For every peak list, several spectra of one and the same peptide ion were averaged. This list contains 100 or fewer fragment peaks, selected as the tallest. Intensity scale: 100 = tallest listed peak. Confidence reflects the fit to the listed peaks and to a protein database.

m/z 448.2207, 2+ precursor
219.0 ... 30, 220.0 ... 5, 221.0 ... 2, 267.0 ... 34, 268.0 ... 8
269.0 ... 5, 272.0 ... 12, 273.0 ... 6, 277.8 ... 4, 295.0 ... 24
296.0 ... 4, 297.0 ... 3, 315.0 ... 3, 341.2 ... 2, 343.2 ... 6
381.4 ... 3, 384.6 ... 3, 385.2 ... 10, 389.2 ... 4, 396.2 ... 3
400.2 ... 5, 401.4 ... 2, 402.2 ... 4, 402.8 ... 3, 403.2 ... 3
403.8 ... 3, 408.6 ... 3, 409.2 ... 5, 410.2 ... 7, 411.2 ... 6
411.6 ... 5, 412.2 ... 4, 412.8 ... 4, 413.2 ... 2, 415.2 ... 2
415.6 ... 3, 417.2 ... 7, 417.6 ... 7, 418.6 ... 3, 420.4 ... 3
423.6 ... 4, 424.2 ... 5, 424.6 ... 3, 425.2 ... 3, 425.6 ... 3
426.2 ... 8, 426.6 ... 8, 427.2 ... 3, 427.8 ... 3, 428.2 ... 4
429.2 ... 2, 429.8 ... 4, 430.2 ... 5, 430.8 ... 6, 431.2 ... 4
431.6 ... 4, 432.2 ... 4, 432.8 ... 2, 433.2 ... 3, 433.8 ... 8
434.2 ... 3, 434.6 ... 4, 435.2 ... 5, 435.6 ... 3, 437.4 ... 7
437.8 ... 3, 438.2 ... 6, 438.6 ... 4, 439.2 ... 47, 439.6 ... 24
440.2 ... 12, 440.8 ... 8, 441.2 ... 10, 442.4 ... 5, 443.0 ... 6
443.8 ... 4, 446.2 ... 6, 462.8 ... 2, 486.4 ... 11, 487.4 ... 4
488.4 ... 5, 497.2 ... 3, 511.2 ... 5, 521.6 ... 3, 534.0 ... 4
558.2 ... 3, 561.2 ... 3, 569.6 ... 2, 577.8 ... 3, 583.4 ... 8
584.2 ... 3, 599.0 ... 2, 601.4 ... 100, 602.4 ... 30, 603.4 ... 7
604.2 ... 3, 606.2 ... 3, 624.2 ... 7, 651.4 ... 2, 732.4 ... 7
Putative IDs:
1. YMDTLPR [fairly confident, 95%]
Molecular formula: C39H62N10O12S
Residues the ladder does not order: P6-R7
Fragment annotation:
mz,ion
267.0,a2
272.0,y2
295.0,b2
385.2,y3
410.2,b3
439.2,prec-H2O²⁺
486.4,y4
487.4,y4 iso1
511.2,b4
583.4,y5-H2O
601.4,y5
602.4,y5 iso1
624.2,b5
732.4,y6

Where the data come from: The biological material was derived from Danio rerio. Frag. method: CID. Fragment tolerance: 0.5 m/z.